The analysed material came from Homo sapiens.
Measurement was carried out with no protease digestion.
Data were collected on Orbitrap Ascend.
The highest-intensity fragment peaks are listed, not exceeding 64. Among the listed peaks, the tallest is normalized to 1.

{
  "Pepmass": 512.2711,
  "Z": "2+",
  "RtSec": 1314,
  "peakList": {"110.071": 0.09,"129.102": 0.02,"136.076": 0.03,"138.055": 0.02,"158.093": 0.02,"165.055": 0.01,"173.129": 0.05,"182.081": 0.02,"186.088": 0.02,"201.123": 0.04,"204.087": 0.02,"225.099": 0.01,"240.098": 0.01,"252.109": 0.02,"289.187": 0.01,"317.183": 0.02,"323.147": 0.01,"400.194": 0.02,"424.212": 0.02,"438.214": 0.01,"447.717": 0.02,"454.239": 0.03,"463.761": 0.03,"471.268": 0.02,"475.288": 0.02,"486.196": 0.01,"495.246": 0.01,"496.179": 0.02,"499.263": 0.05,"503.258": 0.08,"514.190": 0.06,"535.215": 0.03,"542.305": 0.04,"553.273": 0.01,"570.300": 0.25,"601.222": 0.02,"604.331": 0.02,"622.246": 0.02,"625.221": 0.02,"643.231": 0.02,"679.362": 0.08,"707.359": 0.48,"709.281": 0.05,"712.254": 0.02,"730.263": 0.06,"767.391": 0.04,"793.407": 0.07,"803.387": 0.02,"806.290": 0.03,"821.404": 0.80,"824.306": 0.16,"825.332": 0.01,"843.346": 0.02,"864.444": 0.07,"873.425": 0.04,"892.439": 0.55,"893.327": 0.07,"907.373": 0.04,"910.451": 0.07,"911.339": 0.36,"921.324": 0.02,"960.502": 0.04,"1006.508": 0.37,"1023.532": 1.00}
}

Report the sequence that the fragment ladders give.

The precursor at m/z 512.2711, charge 2+, has a neutral mass of 1022.528 Da.

b ladder, starting at 1.007 for a proton, read from the N-terminus:
b ion 400.194: +399.187 = an unassigned stretch
b ion 499.263: +99.069 = V
b ion 570.300: +71.037 = A
b ion 707.359: +137.059 = H
b ion 821.404: +114.045 = N
b ion 892.439: +71.035 = A
Subtracting water and the last b ion from MH+: 113.09 = L/I

These steps get as far as [399.187 Da]VAHNAL, leaving the gaps open. L stands for leucine or isoleucine, which have the same mass.

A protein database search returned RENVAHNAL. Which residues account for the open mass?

- REN: calculated 399.187, observed 399.187
Peptide mass: 1022.526 Da (calculated).

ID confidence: 0.99
Fragment assignments: 317.183 is y3, 454.239 is y4, 400.194 is b3, 499.263 is b4, 570.300 is b5, 707.359 is b6, 821.404 is b7, 892.439 is b8, 553.273 is b5-NH3, 803.387 is b7-H2O, 438.214 is b8-NH3^2+, 471.268 is a4, 542.305 is a5, 679.362 is a6, 793.407 is a7, 864.444 is a8, 1023.532 is precursor, 158.093 is int(NA-CO), 186.088 is int(NA), 252.109 is int(HN), 323.147 is int(AHN), 110.071 is Imm-H